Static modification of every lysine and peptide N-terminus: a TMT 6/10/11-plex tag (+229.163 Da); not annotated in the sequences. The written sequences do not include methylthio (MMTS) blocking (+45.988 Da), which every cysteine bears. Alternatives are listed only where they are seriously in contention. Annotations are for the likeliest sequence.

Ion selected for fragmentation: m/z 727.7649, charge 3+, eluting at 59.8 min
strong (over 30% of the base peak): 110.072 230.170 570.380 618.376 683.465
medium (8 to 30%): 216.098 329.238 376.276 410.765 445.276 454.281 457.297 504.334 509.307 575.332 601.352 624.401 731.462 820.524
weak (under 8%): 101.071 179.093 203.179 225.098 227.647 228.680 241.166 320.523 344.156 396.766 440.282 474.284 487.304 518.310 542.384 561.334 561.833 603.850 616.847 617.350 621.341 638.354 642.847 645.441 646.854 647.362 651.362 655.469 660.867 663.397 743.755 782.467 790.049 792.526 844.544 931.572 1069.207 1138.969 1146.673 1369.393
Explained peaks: y1 376.276; y2 504.334; y3 618.376; y4 731.462; y5 844.544; y6 931.572; y8 1146.673; b1 329.238; b2 457.297; b3 570.380; b4 683.465; b5 820.524; b5²⁺ 410.765; b6²⁺ 454.281; b7²⁺ 518.310; b8²⁺ 575.332; y2-NH3 487.304; y3-NH3 601.352; b6-H2O²⁺ 445.276; b7-H2O²⁺ 509.307; b9-H2O²⁺ 616.847; a3 542.384; a4 655.469; a5 792.526; int SQ 216.098; int HS 225.098; int QNT 344.156; immonium Q 101.071; immonium H 110.072; cleaved tag 230.170; b9-H2O²⁺ isotope 617.350
Sequence: VQLLHSQNTSLINQK
Match probability: 0.99
Modifications: only the fixed ones; Chemical formula: C90[13C]8H167N25[15N]2O28; Calculated monoisotopic mass: 2180.2683 Da; Mass error: +2.1 ppm; Intensity explained: 81%; Bonds covered: 14 of 14; Protein: Myosin-7 (MYH7, G1TW48); Location: 1713-1727

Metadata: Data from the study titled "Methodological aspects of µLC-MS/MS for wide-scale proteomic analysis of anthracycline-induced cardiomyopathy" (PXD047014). The material is from Oryctolagus cuniculus. Experimental condition: strain: New Zealand White; material: left ventricular myocardium; tmt channels: daunorubicin-treated and saline control, 3 animals each. Proteins were cut into peptides with trypsin. Fragmentation: HCD; instrument: Q Exactive.